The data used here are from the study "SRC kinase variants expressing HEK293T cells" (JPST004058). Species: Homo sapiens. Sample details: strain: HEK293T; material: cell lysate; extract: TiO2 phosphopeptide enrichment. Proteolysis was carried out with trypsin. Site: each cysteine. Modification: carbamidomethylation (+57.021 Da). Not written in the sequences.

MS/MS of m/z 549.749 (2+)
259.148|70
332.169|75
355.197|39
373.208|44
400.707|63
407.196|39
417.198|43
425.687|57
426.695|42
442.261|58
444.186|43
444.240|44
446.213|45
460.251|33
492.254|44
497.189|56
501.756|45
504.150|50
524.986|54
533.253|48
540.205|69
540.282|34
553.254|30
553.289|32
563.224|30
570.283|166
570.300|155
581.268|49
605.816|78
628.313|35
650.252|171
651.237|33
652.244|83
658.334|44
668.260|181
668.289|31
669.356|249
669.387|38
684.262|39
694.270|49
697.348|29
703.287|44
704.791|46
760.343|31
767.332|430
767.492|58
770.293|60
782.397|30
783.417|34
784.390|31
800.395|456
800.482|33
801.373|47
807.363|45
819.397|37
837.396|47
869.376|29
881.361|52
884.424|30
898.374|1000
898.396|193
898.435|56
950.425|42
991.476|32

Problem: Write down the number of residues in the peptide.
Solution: The peptide is 9 residues long.

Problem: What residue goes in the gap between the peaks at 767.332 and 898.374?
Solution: The match is methionine (M): gap 131.042, residue mass 131.040.

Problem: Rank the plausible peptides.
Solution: SIMVQS[Phospho]PEK (very high)

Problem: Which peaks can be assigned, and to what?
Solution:
| m/z | ion |
|---|---|
| 898.37 | y7 |
| 800.40 | y7-H3PO4 |
| 767.33 | y6 |
| 669.36 | y6-H3PO4 |
| 668.26 | y5 |
| 650.25 | y5-H2O |
| 570.28 | y5-H3PO4 |
| 540.21 | y4 |
| 373.21 | y3 |
| 355.20 | y3-H2O |
| 628.31 | b6-H3PO4 |
| 651.24 | y5-NH3 |

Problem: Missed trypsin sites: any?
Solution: None.

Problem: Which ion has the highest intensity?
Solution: The ion y7 accounts for m/z 898.374: the last 7 residues (MVQSPEK), charge 1+.